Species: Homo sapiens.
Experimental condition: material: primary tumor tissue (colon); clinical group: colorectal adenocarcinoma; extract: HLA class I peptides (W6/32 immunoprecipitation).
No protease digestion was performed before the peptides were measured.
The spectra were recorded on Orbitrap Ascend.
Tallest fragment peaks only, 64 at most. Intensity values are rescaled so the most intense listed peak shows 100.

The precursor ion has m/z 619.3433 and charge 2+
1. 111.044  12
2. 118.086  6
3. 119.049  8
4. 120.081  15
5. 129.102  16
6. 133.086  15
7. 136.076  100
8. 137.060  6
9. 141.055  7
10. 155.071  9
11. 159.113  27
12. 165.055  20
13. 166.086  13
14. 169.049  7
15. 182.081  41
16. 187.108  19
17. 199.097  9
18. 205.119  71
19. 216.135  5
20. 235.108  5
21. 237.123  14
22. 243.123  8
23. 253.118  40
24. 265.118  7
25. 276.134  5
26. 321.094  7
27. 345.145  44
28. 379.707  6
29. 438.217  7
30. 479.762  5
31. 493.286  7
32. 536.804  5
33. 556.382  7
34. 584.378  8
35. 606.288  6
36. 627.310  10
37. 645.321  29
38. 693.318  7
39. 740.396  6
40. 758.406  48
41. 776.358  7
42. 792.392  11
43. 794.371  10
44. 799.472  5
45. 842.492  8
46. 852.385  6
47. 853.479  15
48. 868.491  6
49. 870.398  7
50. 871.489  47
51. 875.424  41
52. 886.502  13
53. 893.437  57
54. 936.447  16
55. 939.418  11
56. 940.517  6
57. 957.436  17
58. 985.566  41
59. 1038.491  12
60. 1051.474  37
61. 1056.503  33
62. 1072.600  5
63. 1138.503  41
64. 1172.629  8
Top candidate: KSKVLNESVSF (90%)
Calculated mass: 1236.6714 Da
Intensity explained: 15%
Backbone bonds with an ion: 6 of 10
Protein: 2'-5'-oligoadenylate synthase 2 (OAS2, P29728)
Protein's organism: Homo sapiens
Fragment annotation: imm F 120.081 | y1 166.086 | b2 216.135 | y2-H2O 235.108 | y2 253.118 | b9++ 493.286 | b10++ 536.804 | b5 556.382 | b7 799.472 | b8-H2O 868.491 | b8 886.502 | b9 985.566 | b10 1072.600
Probably mixed in: VSDSKQFTYY, 2+, precursor 619.29. Ions: y1 182.081 | b2 187.108 | y2 345.145 | b6 645.321 | b7 792.392 | b8 893.437 | y7 936.447 | y8 1051.474 | b9 1056.503 | y9 1138.503